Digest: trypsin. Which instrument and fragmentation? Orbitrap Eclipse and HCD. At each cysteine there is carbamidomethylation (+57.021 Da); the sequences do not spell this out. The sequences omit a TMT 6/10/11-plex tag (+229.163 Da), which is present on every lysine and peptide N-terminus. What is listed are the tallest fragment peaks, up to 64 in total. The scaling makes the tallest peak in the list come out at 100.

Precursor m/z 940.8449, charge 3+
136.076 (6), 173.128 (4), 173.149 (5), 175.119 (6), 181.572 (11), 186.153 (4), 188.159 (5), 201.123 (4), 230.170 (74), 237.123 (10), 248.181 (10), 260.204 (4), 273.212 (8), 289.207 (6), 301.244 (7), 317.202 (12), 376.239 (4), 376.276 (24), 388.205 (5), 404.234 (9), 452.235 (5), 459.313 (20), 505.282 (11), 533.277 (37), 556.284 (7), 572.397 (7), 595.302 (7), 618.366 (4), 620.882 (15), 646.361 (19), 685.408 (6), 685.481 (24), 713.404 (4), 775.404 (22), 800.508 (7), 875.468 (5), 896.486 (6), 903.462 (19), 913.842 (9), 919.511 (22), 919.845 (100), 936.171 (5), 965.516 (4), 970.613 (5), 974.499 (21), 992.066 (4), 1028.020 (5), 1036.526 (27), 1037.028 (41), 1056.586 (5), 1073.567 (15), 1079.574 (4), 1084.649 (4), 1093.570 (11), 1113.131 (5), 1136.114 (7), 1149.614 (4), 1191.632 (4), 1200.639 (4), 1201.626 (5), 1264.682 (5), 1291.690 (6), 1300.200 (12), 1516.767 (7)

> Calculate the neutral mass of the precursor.
The value is 2819.513 Da, the product of (m/z − 1.00728) and 3.

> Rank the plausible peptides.
SSEIEQAVQSLDRNGIDLLM(ox)K
ID confidence: confident, 99%
Lower-ranked matches: -

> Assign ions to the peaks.
  230.170 whole tag
  289.207 a1
  317.202 b1
  376.239 a2
  376.276 y1
  404.234 b2
  459.313 y2-CH4SO
  505.282 a3
  533.277 b3
  572.397 y3-CH4SO
  618.366 a4
  646.361 b4
  685.481 y4-CH4SO
  775.404 b5
  800.508 y5-CH4SO
  875.468 a6
  903.462 b6
  919.511 precursor-CH4SO^3
  970.613 y7-CH4SO
  974.499 b7
  1028.020 b17-NH3^2
  1036.526 b17^2
  1037.028 b17^2 iso1
  1073.567 b8
  1079.574 y17-NH3^2
  1084.649 y8-CH4SO
  1136.114 y18-NH3^2
  1149.614 b19^2
  1200.639 y19-NH3^2
  1201.626 b9
  1516.767 b12